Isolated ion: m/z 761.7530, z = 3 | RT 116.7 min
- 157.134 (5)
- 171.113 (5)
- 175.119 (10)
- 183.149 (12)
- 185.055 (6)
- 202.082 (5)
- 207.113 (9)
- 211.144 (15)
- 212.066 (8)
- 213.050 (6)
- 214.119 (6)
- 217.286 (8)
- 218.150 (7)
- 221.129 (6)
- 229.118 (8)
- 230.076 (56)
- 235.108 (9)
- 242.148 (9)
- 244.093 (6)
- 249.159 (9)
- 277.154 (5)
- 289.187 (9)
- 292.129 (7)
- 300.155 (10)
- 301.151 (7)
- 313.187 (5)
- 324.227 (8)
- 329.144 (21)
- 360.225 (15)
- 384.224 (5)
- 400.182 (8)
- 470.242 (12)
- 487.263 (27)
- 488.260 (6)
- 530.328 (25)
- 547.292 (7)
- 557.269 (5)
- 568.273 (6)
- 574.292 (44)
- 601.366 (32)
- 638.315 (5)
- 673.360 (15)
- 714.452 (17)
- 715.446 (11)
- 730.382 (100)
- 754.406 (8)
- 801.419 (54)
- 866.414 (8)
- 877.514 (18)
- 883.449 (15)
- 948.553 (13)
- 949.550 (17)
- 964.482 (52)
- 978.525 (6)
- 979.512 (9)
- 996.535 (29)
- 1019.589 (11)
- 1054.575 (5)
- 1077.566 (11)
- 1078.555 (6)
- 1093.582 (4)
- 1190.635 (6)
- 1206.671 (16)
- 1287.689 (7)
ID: LDALQNVELPLIYAGVSPSQR - 99%
Modifications: none
Bonds covered: 14 of 20
Protein: ABC transporter ATP-binding protein (IGS65_003820, A0AAX1K4E5)
Position in protein: 104-124
Neutral mass: 2282.237 Da
Residues whose order the peaks leave open: L1-D2, L4-V7, P18-Q20
Peaks accounted for: 175.119 -> y1, 183.149 -> int LP-CO, 207.113 -> int YA-CO, 211.144 -> int LP, 214.119 -> int NV, 229.118 -> b2, 235.108 -> int YA, 242.148 -> int LQ, 249.159 -> int IY-CO, 277.154 -> int IY, 292.129 -> int YAG, 300.155 -> b3, 313.187 -> int ALQ, 324.227 -> int LPL, 400.182 -> int SPSQ, 487.263 -> y4, 557.269 -> y5-NH3, 574.292 -> y5, 638.315 -> b6-NH3, 673.360 -> y6, 730.382 -> y7, 754.406 -> b7, 801.419 -> y8, 866.414 -> b8-NH3, 883.449 -> b8, 964.482 -> y9, 978.525 -> b9-H2O, 979.512 -> b9-NH3, 996.535 -> b9, 1077.566 -> y10, 1093.582 -> b10, 1206.671 -> b11, 1287.689 -> y12
Probable co-eluting peptide: NNVASVTFADNEAAYLAGIAAAK (3+, m/z 761.06): 218.150 -> y2, 289.187 -> y3, 360.225 -> y4, 530.328 -> y6, 601.366 -> y7, 714.452 -> y8, 877.514 -> y9, 948.553 -> y10, 1019.589 -> y11

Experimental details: Organism(s): Streptococcus mutans serotype C. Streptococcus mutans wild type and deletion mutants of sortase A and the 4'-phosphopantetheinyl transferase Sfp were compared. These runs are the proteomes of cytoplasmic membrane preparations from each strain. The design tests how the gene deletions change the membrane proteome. Sample conditions: material: cytoplasmic membrane; medium: Terleckyj defined medium; genotype: srtA deletion. The sample was digested using trypsin. Spectra from Q Exactive HF.